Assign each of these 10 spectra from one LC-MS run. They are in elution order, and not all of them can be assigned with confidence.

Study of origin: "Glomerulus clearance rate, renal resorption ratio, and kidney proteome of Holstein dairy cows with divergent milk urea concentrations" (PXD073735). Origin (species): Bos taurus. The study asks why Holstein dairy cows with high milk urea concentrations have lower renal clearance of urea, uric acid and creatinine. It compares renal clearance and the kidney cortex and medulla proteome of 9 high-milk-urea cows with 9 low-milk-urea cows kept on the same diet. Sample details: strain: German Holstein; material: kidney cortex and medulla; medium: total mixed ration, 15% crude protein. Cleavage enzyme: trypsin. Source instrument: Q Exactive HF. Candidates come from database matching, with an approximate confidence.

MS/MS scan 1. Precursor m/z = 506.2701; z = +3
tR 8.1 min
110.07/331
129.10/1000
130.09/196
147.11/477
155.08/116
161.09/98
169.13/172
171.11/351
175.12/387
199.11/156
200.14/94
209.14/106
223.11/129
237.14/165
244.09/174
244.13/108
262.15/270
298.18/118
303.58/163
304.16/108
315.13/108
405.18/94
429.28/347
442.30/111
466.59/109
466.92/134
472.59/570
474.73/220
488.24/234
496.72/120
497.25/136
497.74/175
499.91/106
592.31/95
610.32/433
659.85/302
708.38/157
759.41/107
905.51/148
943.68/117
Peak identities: 147.11 (y1), 429.28 (y4), 905.51 (y9), 610.32 (y12^2), 659.85 (y13^2), 708.38 (y14^2), 472.59 (y14^3), 199.11 (b2), 298.18 (b3), 129.10 (y1-H2O), 130.09 (y1-NH3), 171.11 (a2)
Interpretation: TPVNEASSSSKPGKK (90%)
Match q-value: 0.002 | From protein: WASH complex subunit 2A (WASHC2A, F1MTG3) | Observed mass: 1515.788 Da

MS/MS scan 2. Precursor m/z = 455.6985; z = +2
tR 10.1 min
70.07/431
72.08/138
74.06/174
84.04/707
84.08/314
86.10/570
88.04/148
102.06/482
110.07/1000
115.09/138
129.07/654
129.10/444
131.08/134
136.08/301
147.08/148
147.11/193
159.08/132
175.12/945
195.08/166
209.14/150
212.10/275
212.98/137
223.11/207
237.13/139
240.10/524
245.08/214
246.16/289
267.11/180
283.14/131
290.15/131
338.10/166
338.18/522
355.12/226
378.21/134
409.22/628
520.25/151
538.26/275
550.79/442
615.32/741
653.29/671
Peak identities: 175.12 (y1), 338.18 (y2), 409.22 (y3), 538.26 (y4), 653.29 (y5), 520.25 (y4-H2O), 240.10 (b2-H2O), 355.12 (b3-H2O), 102.06 (a1), 84.04 (imm. E-H2O), 88.04 (imm. D), 136.08 (imm. Y)
Interpretation: EQDEAYR (95%)
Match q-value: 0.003 | From protein: Fas associated factor 1 (FAF1, A0A3Q1MGZ7) | Observed mass: 909.382 Da

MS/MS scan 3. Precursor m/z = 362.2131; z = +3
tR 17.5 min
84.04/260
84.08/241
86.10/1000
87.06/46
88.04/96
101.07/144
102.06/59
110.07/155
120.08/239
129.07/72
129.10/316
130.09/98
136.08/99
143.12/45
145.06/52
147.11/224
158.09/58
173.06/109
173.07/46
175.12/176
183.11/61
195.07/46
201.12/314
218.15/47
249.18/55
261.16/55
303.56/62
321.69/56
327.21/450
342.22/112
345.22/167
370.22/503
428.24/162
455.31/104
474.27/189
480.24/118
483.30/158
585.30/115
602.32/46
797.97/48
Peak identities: 175.12 (y1), 345.22 (y3), 474.27 (y4), 602.32 (y5), 370.22 (b4), 483.30 (b5), 158.09 (y1-NH3), 327.21 (y3-H2O), 585.30 (y5-NH3), 342.22 (a4), 455.31 (a5), 84.04 (imm. E-H2O), 86.10 (imm. L/I), 101.07 (imm. Q), 102.06 (imm. E)
Interpretation: RAAALQEGLR (90%)
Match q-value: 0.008 | From protein: Formimidoyltransferase-cyclodeaminase (FTCD, A0A3Q1MBB6) | Observed mass: 1083.617 Da

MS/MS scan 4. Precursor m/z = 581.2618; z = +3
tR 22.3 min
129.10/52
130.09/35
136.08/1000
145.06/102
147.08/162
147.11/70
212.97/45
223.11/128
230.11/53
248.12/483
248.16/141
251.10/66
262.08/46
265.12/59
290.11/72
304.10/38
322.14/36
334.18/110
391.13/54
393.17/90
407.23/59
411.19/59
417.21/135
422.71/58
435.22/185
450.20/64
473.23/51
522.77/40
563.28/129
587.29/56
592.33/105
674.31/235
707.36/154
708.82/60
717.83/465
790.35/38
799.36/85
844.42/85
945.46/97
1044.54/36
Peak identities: -
Interpretation: not identified
Observed mass: 1740.764 Da

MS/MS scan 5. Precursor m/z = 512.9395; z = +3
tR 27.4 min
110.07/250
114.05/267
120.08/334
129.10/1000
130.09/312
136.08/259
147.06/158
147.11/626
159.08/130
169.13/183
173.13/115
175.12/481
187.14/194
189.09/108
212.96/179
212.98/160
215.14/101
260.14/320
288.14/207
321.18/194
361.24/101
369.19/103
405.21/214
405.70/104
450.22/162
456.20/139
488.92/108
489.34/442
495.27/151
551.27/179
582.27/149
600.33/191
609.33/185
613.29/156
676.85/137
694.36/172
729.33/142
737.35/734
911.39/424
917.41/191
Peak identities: -
Interpretation: no peptide assigned
Observed mass: 1535.797 Da
Part of the spectrum fits: IC(pam)WTESSK (2+, m/z 512.74): 147.11 (y1), 288.14 (b2), 321.18 (y3), 450.22 (y4), 551.27 (y5), 737.35 (y6), 911.39 (y7)

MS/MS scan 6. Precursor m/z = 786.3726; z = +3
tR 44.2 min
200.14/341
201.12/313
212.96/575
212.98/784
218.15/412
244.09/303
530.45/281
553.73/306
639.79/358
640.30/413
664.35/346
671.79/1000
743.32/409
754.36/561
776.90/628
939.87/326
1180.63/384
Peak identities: -
Interpretation: unknown
Observed mass: 2356.096 Da

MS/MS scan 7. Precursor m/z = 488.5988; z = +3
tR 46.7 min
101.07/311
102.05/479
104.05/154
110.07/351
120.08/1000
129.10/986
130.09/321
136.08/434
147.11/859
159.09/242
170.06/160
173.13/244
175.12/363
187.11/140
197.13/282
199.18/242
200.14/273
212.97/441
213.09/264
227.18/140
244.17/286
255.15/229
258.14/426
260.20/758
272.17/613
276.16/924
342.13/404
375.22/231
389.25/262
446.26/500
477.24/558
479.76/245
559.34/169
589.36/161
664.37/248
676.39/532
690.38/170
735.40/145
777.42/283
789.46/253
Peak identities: -
Interpretation: no reliable match
Observed mass: 1462.775 Da

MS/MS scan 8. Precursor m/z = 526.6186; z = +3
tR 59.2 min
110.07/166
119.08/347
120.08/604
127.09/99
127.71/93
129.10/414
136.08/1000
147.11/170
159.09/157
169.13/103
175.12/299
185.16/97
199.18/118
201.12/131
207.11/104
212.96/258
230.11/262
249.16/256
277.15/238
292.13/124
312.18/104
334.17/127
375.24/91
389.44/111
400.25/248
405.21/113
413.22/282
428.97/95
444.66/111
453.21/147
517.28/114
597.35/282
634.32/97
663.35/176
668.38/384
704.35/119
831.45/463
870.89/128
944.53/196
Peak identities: -
Interpretation: no peptide assigned
Observed mass: 1576.834 Da

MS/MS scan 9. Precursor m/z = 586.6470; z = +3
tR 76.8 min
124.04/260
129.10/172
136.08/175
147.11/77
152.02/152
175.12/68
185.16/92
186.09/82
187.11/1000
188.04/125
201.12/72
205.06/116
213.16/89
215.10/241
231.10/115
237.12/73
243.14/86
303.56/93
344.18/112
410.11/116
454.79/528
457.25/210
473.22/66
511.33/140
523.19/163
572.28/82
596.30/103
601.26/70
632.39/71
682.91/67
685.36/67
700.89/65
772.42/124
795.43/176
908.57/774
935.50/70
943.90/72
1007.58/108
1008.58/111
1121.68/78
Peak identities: -
Interpretation: none found
Observed mass: 1756.919 Da

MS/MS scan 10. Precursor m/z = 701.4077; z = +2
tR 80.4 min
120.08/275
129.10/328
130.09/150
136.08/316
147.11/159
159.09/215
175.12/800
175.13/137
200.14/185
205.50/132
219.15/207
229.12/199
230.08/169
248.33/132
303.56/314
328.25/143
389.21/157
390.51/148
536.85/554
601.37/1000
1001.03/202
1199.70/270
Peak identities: -
Interpretation: no peptide assigned
Observed mass: 1400.801 Da